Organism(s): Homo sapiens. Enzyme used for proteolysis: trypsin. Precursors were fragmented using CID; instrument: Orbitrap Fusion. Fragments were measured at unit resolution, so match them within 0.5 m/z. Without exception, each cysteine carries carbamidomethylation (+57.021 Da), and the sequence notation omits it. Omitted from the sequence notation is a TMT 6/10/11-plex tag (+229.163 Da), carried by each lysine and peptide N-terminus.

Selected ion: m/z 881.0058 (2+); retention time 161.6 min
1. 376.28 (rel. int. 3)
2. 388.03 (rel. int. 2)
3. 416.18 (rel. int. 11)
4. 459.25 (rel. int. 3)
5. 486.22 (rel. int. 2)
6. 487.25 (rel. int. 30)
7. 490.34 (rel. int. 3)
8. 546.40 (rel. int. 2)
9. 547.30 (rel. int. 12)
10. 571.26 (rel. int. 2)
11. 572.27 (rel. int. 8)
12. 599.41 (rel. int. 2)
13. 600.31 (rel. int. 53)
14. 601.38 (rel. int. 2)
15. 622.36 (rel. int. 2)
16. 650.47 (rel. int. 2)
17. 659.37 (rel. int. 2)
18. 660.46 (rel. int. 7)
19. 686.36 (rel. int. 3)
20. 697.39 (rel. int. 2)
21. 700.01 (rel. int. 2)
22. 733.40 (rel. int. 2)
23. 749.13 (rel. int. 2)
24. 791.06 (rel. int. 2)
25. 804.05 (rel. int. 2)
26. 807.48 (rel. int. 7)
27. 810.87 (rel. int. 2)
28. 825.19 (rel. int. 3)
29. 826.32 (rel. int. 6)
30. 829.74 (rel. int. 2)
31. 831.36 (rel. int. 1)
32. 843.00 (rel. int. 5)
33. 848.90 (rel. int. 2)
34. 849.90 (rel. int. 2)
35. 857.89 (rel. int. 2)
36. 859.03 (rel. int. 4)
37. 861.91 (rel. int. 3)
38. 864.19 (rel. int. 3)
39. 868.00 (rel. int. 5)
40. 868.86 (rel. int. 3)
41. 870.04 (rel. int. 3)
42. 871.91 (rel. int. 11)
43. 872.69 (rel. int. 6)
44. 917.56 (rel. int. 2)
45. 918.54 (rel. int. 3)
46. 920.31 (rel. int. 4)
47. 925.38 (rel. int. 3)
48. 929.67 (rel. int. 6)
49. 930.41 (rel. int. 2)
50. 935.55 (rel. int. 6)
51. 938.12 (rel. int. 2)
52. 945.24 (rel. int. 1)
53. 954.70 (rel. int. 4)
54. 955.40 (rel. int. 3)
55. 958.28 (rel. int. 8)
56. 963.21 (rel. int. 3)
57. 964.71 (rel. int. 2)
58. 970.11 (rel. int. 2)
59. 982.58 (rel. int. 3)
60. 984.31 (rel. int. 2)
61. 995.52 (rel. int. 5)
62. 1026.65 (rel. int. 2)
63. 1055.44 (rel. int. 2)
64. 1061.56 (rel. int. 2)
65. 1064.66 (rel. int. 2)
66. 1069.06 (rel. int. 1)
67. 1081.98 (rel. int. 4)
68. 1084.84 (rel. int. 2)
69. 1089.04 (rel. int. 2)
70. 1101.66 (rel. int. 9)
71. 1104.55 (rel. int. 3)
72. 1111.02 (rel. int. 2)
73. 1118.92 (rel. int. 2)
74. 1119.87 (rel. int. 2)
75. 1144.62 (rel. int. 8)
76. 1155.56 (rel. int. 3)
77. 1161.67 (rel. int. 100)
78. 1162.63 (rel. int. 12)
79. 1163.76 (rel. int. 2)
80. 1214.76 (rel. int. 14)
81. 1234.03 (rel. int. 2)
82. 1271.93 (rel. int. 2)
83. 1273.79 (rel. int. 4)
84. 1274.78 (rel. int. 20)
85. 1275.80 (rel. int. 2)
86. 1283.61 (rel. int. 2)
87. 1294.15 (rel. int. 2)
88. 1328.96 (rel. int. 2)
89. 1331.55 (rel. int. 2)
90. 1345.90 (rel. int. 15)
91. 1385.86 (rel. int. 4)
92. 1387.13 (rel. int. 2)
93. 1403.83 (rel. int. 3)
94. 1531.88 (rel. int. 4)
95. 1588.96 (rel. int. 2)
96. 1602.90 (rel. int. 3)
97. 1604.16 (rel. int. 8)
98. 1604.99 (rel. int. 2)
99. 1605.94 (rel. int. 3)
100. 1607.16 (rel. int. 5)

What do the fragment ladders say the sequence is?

Precursor m/z 881.0058, charge 2+, neutral mass 1759.997 Da.

The y series is read from the C-terminus and starts from water plus a proton (19.018):
y1 376.28: +357.26 = K(+229.16)
y2 490.34: +114.06 = N
y3 547.30: +56.96 = G
y4 660.46: +113.16 = L/I
y5 807.48: +147.02 = F
y6 935.55: +128.07 = Q
y8 1161.67: +226.12 = a gap that could be E + P, or L/I + L/I
y9 1274.78: +113.11 = L/I
y10 1345.90: +71.12 = A
Between the last y ion and the whole peptide (MH+): 415.10 = W with the terminal +229.16

From a start of one proton (1.007), the b ions read from the N-terminal end:
b1 416.18: +415.17 = W with the terminal +229.16
b2 487.25: +71.07 = A
b3 600.31: +113.06 = L/I
b5 826.32: +226.01 = a gap that could be E + P, or L/I + L/I
b6 954.70: +128.38 = Q
b7 1101.66: +146.96 = F
b8 1214.76: +113.10 = L/I
b10 1385.86: +171.10 = a gap that could be G + N
The gap from the last b ion to the whole peptide (MH+, less water) is 357.13, which corresponds to K(+229.16)

The steps fix WAL<226.01>QFLGNK, where a mass stands for residues that they leave open. Read L as L or I.

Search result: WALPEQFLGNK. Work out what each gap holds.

226.01: PE, 226.095 by calculation
Its calculated mass is 1760.003 Da, and the precursor gives 1759.997.

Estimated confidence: near certain, 99%
Peak assignments: 376.28 y1; 416.18 b1; 459.25 a2; 487.25 b2; 490.34 y2; 547.30 y3; 572.27 a3 or y8-H2O++; 600.31 b3; 601.38 b3 M+1; 660.46 y4; 807.48 y5; 826.32 b5; 871.91 parent-H2O++; 917.56 y6-H2O; 918.54 y6-NH3; 935.55 y6; 954.70 b6; 1101.66 b7; 1144.62 y8-NH3; 1161.67 y8; 1162.63 y8 M+1; 1214.76 b8; 1274.78 y9; 1275.80 y9 M+1; 1345.90 y10; 1385.86 b10